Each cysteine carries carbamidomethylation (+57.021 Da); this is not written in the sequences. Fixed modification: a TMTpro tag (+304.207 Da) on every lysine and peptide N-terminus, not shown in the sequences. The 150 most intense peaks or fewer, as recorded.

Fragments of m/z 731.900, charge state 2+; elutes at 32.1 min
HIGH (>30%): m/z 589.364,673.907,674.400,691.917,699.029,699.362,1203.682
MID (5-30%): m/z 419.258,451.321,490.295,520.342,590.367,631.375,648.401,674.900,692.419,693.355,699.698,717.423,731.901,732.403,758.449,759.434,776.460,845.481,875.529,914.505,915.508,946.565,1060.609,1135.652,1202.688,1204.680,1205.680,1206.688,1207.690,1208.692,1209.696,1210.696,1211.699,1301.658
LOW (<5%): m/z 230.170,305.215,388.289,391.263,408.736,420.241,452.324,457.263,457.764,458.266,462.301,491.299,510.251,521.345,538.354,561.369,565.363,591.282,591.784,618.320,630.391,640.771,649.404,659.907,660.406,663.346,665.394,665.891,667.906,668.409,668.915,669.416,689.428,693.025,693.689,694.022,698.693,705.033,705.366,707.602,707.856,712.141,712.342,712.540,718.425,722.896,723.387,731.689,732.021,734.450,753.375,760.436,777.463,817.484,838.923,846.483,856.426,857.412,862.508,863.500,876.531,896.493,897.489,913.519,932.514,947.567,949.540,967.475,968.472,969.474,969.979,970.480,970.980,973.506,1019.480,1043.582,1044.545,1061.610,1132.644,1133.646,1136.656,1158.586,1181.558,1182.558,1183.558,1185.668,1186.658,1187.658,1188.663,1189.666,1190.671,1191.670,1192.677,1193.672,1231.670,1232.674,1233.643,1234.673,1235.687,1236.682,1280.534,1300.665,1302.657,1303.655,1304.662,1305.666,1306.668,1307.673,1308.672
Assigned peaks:
589.364 b3
717.423 b4
914.505 b6-H3PO4
731.901 prec^2
451.321 y1
490.295 b2
776.460 y4-H3PO4
520.342 y2-H3PO4
845.481 b5
419.258 b1
648.401 y3-H3PO4
875.529 y5-H3PO4
946.565 y6-H3PO4
732.403 prec^2+i
915.508 b6-H3PO4+i
590.367 b3+i
561.369 a3
718.425 b4+i
857.412 y4-NH3
846.483 b5+i
777.463 y4-H3PO4+i
876.531 y5-H3PO4+i
947.567 y6-H3PO4+i
1044.545 y6
618.320 y2
856.426 y4-H2O
305.215 cleaved tag
973.506 y5
462.301 a2
649.404 y3-H3PO4+i
452.324 y1+i
521.345 y2-H3PO4+i
722.896 prec-H2O^2
491.299 b2+i
723.387 prec-NH3^2
817.484 a5
391.263 a1
689.428 a4
Candidates, best first: {"NAVQQS(+79.97)K": "99%"}
Calculated monoisotopic mass: 1461.7838 Da
Backbone bonds with an ion: 6 of 6
Protein: Acyl-CoA synthetase (PF3D7_0731600, Q8I6Z1)
Location: 769-775
Species: Plasmodium falciparum
Measured neutral mass: 1461.785 Da

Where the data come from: The analysed material came from Plasmodium falciparum 3D7. The study examines how stimulation loop phosphorylation (T695) and cGMP binding regulate the Plasmodium falciparum cGMP-dependent protein kinase PKG during egress. Schizonts from a PKG-GFP control line and rapamycin-treated T695A and T695E mutant lines were synchronised with compound 2, released for 15 minutes, and profiled by TMTpro 18-plex phosphoproteomics. All conditions are mixed in each run. Sample details: strain: 3D7; material: schizonts; treatment: compound 2 for 2 h then washout for 15 min; extract: phosphopeptides (SMOAC TiO2 and Fe-NTA), high pH reversed-phase fraction; tmt mix: PKG-GFP control, pkg T695A and pkg T695E lines (rapamycin treated), 3 biological x 2 technical replicates; fraction: 4. Digest: trypsin. The mass spectrometer used was Orbitrap Eclipse, with CID as the fragmentation method.